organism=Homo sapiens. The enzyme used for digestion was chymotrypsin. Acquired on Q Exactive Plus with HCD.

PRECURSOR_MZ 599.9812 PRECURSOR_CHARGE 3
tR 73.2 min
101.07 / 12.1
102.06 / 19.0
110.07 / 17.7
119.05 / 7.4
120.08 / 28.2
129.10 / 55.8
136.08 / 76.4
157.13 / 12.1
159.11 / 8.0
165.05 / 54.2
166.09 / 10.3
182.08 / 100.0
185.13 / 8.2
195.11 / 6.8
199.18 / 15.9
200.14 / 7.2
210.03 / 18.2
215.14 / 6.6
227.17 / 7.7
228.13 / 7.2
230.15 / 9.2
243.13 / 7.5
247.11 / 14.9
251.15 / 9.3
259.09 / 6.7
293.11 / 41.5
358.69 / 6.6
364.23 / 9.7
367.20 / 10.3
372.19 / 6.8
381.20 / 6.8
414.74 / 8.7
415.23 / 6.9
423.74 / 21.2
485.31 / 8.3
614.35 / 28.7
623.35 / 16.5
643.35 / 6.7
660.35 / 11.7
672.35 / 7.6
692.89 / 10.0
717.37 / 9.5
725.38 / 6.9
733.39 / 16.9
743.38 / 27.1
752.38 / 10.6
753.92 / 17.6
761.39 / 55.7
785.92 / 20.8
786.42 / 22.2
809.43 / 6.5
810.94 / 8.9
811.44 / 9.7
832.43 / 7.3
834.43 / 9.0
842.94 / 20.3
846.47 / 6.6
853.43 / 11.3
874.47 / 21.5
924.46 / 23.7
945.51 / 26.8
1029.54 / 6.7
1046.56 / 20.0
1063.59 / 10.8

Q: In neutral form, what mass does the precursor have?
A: Multiplying (m/z − 1.00728) by 3 gives a neutral mass of 1796.922 Da.

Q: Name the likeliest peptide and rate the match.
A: IFRENTLATKAIEEY [99%]

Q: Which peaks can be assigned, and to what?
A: 102.06 -> imm(E); 120.08 -> imm(F); 136.08 -> imm(Y); 157.13 -> internal LA-CO; 182.08 -> y1; 185.13 -> internal LA; 200.14 -> internal KA; 215.14 -> internal TL; 230.15 -> internal TK; 243.13 -> internal IE; 259.09 -> internal EE; 293.11 -> y2-H2O; 372.19 -> b6-H2O 2+; 381.20 -> b6 2+; 614.35 -> b11-H2O 2+; 623.35 -> b11 2+; 660.35 -> b5; 733.39 -> a6; 743.38 -> b6-H2O; 752.38 -> y6; 761.39 -> b6; 842.94 -> y14 2+; 853.43 -> y7; 874.47 -> b7; 924.46 -> y8; 945.51 -> b8; 1029.54 -> b9-NH3; 1046.56 -> b9

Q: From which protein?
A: Disabled homolog 2-interacting protein (DAB2IP, Q5VWQ8), residues 411 to 425; it is shared, with other genes numbering 1.

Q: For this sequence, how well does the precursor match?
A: The m/z should be 599.9842 in theory, so the error is -5.1 ppm.

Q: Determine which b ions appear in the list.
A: b5, b6, b7, b8, b9 and b11.

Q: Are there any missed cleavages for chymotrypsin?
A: Missed sites: 2, after F2 and L7.